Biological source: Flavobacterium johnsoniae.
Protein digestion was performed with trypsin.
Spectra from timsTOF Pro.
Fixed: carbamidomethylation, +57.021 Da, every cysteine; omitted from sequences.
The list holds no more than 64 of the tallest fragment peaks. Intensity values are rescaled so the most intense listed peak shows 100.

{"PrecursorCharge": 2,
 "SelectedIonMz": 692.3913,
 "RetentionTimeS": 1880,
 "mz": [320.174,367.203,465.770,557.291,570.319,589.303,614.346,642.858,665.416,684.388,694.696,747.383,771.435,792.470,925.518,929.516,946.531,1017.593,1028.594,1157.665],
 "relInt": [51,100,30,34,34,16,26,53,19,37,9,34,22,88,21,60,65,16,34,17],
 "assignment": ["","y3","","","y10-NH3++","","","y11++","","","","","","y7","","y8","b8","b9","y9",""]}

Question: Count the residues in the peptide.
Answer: Its length is 12 residues.

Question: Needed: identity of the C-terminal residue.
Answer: The residue is lysine (K).

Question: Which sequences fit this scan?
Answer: VQQVHQIIAYGK
Est. probability: 99%
Alternatives: nothing close

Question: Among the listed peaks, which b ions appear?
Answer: b8 and b9.

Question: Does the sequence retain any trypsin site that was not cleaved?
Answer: No.

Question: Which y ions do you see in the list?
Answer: y3, y7, y8, y9 and y11.